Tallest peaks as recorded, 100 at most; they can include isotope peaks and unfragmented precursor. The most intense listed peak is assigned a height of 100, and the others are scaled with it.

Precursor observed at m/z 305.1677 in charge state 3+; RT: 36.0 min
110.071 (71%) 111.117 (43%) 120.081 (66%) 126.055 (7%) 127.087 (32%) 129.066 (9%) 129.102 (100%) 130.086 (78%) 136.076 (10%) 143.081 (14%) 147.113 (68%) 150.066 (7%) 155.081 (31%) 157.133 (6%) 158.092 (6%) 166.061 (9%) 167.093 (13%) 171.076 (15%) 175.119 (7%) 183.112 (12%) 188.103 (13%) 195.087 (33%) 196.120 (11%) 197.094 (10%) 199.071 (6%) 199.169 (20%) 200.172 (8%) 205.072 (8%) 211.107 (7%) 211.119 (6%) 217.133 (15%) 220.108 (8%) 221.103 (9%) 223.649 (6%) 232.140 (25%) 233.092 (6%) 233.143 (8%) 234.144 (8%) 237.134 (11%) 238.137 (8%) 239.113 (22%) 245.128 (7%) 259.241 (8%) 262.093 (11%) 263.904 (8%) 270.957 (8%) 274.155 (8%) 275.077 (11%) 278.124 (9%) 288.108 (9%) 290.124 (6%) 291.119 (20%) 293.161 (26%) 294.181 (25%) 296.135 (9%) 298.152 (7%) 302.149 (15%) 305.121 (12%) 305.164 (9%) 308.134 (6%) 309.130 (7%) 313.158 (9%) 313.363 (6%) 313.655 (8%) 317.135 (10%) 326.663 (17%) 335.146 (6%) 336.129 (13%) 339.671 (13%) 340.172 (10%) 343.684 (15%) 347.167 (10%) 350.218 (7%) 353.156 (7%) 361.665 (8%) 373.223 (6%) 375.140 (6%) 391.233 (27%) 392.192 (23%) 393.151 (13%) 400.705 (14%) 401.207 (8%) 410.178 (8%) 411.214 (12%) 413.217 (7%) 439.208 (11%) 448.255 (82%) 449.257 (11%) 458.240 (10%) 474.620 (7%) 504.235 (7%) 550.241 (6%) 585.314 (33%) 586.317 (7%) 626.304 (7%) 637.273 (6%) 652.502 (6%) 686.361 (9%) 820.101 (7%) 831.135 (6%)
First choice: LNTHGPFK
Estimated confidence: 0.99
Other possibilities: nothing close
Mods: none; Calculated monoisotopic mass: 912.4818 Da; Precursor mass error: -0.5 ppm; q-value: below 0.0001; From protein: E1 ubiquitin-activating enzyme (CHLRE_09g386400v5, A8J1C1); Species: Chlamydomonas reinhardtii; Observed mass: 912.481 Da; Stretches of unproven order: none
Annotated peaks:
m/z 147.113: y1
m/z 294.181: y2
m/z 391.233: y3
m/z 196.120: y3++
m/z 448.255: y4
m/z 585.314: y5
m/z 293.161: y5++
m/z 686.361: y6
m/z 343.684: y6++
m/z 400.705: y7++
m/z 129.102: y1-H2O
m/z 130.086: y1-NH3
m/z 373.223: y3-H2O
m/z 392.192: y7-NH3++
m/z 211.107: b2-NH3
m/z 302.149: b6-NH3++
m/z 278.124: int THG-H2O
m/z 296.135: int THG
m/z 335.146: int NTH-H2O
m/z 353.156: int NTH
m/z 410.178: int NTHG
m/z 439.208: int HGPF
m/z 110.071: Imm-H
m/z 120.081: Imm-F
m/z 401.207: y7++ iso1
m/z 449.257: y4 iso1
m/z 586.317: y5 iso1

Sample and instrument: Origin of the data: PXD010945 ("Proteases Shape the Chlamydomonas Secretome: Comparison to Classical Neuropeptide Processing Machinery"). Sample from Chlamydomonas reinhardtii. The enzyme used for digestion was trypsin. Data were collected on Orbitrap Fusion.